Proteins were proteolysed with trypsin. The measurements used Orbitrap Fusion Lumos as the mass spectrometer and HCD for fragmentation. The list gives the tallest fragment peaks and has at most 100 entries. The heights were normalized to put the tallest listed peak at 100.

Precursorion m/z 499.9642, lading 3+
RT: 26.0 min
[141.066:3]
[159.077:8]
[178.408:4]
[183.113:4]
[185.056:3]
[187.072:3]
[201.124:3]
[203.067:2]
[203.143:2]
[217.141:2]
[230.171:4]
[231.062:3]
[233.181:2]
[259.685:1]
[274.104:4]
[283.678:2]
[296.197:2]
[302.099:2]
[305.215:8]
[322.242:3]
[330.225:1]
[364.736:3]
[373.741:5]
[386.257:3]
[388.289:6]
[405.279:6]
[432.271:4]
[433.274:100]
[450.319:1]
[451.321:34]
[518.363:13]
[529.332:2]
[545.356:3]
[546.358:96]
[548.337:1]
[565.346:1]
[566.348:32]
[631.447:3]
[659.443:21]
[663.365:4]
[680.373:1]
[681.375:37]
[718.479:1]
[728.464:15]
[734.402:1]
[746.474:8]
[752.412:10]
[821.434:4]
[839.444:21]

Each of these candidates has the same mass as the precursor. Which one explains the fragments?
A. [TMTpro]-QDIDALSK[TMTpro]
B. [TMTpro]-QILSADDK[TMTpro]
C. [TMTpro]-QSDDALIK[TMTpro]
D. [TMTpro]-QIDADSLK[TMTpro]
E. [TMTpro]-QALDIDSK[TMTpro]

Best fit: B
Looking at matched b and y ions, we get 2 for A, 10 for B, 3 for C, 3 for D and 2 for E.

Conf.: confident, 99%
Peak annotations: SA-H2O internal = 141.066 | SA internal = 159.077 | LS-H2O internal = 183.113 | AD internal = 187.072 | LS internal = 201.124 | DD-CO internal = 203.067 | DD internal = 231.062 | SAD internal = 274.104 | y2^2 = 283.678 | ADD internal = 302.099 | tag ion = 305.215 | a1 = 405.279 | b1 = 433.274 | y1 = 451.321 | a2 = 518.363 | b2-NH3 = 529.332 | b2 = 546.358 | y2-H2O = 548.337 | y2 = 566.348 | a3 = 631.447 | b3 = 659.443 | y3-H2O = 663.365 | y3 = 681.375 | a4 = 718.479 | b4-H2O = 728.464 | y4-H2O = 734.402 | b4 = 746.474 | y4 = 752.412 | y5-H2O = 821.434 | y5 = 839.444